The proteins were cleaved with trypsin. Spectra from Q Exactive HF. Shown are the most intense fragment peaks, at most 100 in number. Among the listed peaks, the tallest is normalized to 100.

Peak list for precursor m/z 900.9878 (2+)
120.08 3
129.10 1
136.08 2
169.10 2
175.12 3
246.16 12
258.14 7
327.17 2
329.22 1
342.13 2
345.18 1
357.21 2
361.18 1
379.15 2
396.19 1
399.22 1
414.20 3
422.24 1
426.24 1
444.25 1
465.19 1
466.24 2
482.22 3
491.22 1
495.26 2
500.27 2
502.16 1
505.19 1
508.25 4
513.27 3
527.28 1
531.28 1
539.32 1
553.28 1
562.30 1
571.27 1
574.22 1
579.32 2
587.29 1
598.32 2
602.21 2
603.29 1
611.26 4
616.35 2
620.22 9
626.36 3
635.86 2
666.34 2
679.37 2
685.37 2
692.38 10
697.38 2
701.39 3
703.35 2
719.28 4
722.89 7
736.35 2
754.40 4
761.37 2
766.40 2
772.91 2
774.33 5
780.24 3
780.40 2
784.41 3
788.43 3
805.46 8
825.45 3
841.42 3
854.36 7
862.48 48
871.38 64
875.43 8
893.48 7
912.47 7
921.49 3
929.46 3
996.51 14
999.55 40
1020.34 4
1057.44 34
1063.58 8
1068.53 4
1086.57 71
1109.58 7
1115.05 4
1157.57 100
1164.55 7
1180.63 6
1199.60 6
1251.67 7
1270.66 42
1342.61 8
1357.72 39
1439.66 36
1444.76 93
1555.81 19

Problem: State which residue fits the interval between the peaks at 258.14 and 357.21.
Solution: The gap amounts to 99.07; the matching residue is valine (V) at residue mass 99.07.

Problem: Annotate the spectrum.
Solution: imm. F at 120.08; y1 at 175.12; y2 at 246.16; b3 at 258.14; a4 at 329.22; b4 at 357.21; y3 at 361.18; b5-H2O at 426.24; b5 at 444.25; y4-NH3 at 491.22; y9^2+ at 500.27; y4 at 508.25; b6-H2O at 513.27; b6 at 531.28; y11^2+ at 579.32; b7-H2O at 626.36; y12^2+ at 635.86; y13^2+ at 679.37; y6 at 692.38; b8-H2O at 697.38; y14^2+ at 722.89; b9-H2O at 784.41; y7-NH3 at 788.43; y7 at 805.46; y8 at 862.48; b10-H2O at 921.49; b11 at 996.51; y9 at 999.55; y10 at 1086.57; b12 at 1109.58; b13 at 1180.63; y13 at 1357.72; y14 at 1444.76; b16 at 1555.81

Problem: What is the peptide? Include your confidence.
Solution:
* SGLVSSLASHGIALFDAR (firm, 99%)

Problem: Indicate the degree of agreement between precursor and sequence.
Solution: Theory gives m/z 900.9838; the error is then +4.5 ppm.

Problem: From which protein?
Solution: Pyruvate dehydrogenase complex subunit PDH-E3I (TGVEG_305980, A0A125YHJ5, Toxoplasma gondii), residues 237 to 254; the same sequence is also encoded elsewhere (other genes: 1).